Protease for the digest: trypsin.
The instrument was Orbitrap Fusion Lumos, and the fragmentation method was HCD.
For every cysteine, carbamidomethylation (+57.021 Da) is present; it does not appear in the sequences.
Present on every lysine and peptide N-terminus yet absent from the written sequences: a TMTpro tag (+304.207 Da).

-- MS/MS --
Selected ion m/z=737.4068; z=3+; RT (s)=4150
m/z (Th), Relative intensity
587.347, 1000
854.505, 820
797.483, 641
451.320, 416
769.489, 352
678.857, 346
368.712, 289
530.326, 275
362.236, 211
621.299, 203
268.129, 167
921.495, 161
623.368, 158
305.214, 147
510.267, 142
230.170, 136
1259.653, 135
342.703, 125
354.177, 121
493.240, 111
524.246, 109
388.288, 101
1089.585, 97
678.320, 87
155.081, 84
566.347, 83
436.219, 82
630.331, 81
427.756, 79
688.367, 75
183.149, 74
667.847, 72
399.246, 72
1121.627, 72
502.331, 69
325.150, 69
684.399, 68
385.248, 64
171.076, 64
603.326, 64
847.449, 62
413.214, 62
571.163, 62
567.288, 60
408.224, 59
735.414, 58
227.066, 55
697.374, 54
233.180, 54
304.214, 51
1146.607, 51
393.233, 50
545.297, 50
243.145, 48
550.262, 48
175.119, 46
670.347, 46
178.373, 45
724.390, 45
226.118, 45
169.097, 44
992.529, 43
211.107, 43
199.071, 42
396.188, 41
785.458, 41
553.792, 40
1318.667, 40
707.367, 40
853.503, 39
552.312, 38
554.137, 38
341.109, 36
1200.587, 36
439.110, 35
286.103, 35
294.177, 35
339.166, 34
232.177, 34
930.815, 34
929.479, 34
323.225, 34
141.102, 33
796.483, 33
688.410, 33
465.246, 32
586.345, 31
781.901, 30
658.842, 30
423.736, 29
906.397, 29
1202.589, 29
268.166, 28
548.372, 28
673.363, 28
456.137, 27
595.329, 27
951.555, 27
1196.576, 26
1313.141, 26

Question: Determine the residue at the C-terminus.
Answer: K, lysine.

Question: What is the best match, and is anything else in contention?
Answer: {"GPAGPIGPP[Oxidation]GPAGQP[Oxidation]GDK": "90%"}

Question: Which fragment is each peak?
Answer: internal PA-CO = 141.102; internal GP = 155.081; internal PA = 169.097; internal P[Oxidation]G = 171.076; internal PP[Oxidation] = 211.107; internal PAG = 226.118; internal GPP[Oxidation] = 268.129; internal GPI = 268.166; internal P[Oxidation]GD = 286.103; intact tag = 305.214; internal GPP[Oxidation]G = 325.150; internal P[Oxidation]GPA = 339.166; internal PAGQ = 354.177; b1 = 362.236; y4++ = 368.712; internal P[Oxidation]GPAG = 396.188; y5-H2O++ = 423.736; internal PP[Oxidation]GPA = 436.219; y1 = 451.320; internal PP[Oxidation]GPAG = 493.240; a3 = 502.331; internal P[Oxidation]GPAGQ = 524.246; b3 = 530.326; y8++ = 545.297; y2 = 566.347; b4 = 587.347; y3 = 623.368; y10++ = 630.331; y11-NH3++ = 670.347; y11++ = 678.857; b5 = 684.399; y12++ = 707.367; a6 = 769.489; b6 = 797.483; y5-NH3 = 847.449; b7 = 854.505; y6 = 921.495; b8 = 951.555; y7 = 992.529; y8 = 1089.585; b10 = 1121.627; y9 = 1146.607; y10 = 1259.653